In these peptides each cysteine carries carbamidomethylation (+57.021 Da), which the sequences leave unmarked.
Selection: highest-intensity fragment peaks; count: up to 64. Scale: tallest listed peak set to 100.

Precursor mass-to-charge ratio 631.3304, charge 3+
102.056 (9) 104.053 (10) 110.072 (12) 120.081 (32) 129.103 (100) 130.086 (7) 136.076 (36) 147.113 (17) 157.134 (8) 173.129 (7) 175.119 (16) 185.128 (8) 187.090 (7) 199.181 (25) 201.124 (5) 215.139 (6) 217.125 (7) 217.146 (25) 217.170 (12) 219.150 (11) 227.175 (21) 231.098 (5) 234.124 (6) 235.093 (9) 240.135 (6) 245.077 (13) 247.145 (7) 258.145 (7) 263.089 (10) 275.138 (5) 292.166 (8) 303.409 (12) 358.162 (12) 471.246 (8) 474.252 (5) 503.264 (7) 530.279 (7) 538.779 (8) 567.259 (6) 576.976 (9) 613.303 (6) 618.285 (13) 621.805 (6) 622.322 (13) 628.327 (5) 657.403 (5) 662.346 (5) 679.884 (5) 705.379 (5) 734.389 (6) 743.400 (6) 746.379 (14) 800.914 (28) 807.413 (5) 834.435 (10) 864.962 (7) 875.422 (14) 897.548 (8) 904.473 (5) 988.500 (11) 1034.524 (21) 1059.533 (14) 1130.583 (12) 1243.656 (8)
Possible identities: {"YKDEILAALEKDEQAR": "99%"}
Calculated monoisotopic mass: 1890.9687 Da
Precursor mass error: +0.4 ppm
Explained intensity: 31%
Backbone bonds with an ion: 11 of 15
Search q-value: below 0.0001
Protein match: Plexin-A1 (PLXNA1, Q9UIW2)
Residues: 1862-1877
Measured neutral mass: 1890.969 Da
Fragment assignments: 102.056 = E immonium, 136.076 = Y immonium, 175.119 = y1, 275.138 = b2-NH3, 292.166 = b2, 358.162 = int. DEI, 471.246 = int. DEIL, 530.279 = y9 2+, 576.976 = y15 3+, 618.285 = y5, 734.389 = y13-H2O 2+, 743.400 = y13 2+, 746.379 = y6, 800.914 = y14 2+, 864.962 = y15 2+, 875.422 = y7, 904.473 = b8, 988.500 = y8, 1130.583 = y10, 1243.656 = y11

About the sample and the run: This sample is of Homo sapiens origin. Sample details: material: brain tissue; clinical group: idiopathic Parkinson's disease. The peptides come from proteins digested with trypsin. The instrument in this experiment was Q Exactive HF; ions were fragmented by HCD.